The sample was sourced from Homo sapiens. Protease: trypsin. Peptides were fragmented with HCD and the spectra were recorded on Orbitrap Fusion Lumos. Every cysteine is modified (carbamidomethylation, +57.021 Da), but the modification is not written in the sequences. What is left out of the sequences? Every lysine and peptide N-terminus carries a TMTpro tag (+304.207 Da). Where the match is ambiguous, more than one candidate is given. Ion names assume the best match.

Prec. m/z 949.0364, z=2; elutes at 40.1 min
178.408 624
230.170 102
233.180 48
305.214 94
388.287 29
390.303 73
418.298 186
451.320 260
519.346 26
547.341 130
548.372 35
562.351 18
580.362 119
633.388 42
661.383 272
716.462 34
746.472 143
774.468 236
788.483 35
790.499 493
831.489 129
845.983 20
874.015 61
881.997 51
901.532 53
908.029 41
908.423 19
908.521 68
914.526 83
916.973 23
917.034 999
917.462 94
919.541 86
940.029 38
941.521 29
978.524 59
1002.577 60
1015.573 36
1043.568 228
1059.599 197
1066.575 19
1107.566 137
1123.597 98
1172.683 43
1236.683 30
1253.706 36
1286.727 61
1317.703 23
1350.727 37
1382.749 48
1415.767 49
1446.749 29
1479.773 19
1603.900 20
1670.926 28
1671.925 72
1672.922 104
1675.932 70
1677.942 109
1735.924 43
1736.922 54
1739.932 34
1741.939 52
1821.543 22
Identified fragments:
ion	m/z
y1 +K	451.320
y2 +E	580.362
y4 +PL	790.499
y5 +E	919.541
y6 +M[Oxidation]	1066.575
y7 +G	1123.597
y8 +I	1236.683
y9 +N	1350.727
y10 +E	1479.773
b1 +L	418.298
b2 +E	547.341
b3 +N	661.383
b4 +I	774.468
b5 +G	831.489
b6 +M[Oxidation]	978.524
b7 +E	1107.566
b9 +PL	1317.703
b10 +E	1446.749
y2-H2O	562.351
y5-H2O	901.532
y6-CH4SO	1002.577
y7-CH4SO	1059.599
y8-CH4SO	1172.683
y9-CH4SO	1286.727
y10-CH4SO	1415.767
b6-CH4SO	914.526
b7-CH4SO	1043.568
b9-CH4SO	1253.706
b10-CH4SO	1382.749
a1	390.303
a2	519.346
a3	633.388
a4	746.472
parent-CH4SO(2+)	917.034
parent-H2O(2+)	940.029
intact tag	305.214
Interpretation: LENIGM[Oxidation]EPLEK - confident
Modifications: oxidation on M6; Calculated monoisotopic mass: 1896.0523 Da; Share of listed intensity explained: 70%; Bond coverage: 9 of 10; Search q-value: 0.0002; Protein: Trafficking protein particle complex subunit 9 (TRAPPC9, Q96Q05); Protein positions: 738-748; Observed mass: 1896.058 Da; Order not fixed by the main ion series: P8-L9